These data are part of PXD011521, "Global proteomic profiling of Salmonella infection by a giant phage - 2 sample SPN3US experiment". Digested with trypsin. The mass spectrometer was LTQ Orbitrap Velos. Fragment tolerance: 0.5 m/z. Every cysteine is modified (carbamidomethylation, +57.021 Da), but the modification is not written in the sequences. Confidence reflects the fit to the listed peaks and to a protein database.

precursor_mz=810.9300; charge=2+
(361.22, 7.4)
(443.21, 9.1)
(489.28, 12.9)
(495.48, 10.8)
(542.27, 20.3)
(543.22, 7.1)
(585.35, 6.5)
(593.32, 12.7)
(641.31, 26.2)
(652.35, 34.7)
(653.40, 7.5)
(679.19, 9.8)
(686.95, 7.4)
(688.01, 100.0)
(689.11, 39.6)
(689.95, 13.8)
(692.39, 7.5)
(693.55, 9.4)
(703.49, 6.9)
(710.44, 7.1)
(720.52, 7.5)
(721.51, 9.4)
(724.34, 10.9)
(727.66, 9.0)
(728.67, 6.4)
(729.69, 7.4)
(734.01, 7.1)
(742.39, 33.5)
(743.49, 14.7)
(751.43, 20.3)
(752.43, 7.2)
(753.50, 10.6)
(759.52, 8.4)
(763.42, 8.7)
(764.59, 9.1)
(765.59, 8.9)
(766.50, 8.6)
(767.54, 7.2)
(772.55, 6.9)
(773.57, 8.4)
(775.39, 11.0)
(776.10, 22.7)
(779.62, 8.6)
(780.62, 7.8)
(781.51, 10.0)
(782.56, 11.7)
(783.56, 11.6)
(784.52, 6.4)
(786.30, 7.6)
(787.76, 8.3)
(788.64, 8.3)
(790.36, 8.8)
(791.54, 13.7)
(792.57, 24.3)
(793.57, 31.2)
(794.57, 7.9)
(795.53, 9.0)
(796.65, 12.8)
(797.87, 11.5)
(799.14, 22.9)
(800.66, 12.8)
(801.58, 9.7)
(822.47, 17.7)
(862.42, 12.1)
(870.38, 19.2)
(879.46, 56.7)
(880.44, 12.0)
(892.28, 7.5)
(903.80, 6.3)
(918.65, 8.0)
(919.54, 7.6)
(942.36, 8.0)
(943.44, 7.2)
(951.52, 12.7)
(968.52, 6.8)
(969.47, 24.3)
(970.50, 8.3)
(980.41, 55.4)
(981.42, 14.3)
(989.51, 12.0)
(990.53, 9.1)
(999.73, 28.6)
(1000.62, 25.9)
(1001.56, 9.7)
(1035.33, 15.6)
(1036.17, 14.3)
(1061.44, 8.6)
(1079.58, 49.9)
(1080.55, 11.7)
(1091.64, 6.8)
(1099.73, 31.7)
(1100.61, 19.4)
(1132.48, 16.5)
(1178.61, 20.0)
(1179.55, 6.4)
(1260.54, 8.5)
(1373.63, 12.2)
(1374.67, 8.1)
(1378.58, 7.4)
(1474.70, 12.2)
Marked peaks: 361.22 = y3 +LTK, 489.28 = y4 +Q, 652.35 = y5 +Y, 751.43 = y6 +V, 822.47 = y7 +A, 879.46 = y8 +G, 980.41 = y9 +T, 1079.58 = y10 +V, 1178.61 = y11 +V, 688.01 = y13^2 +PV, 753.50 = y14^2 +M, 443.21 = b4, 542.27 = b5 +V, 641.31 = b6 +V, 742.39 = b7 +T, 870.38 = b9 +GA, 969.47 = b10 +V, 1132.48 = b11 +Y, 1260.54 = b12 +Q, 1373.63 = b13 +L, 1474.70 = b14 +T, 862.42 = y8-NH3, 724.34 = b7-H2O, 951.52 = b10-H2O, 543.22 = b5 M+1, 653.40 = y5 M+1, 743.49 = b7 M+1, 752.43 = y6 M+1, 880.44 = y8 M+1, 970.50 = b10 M+1, 981.42 = y9 M+1, 1080.55 = y10 M+1, 1179.55 = y11 M+1
Best hit: DMPVVVTGAVYQLTK 0.99
Modifications: none
Molecular formula: C73H121N17O22S
Precursor error: -8.5 ppm
Bond coverage: 13 of 14
Measured neutral mass: 1619.845 Da
Order not fixed by the main ion series: P3-V4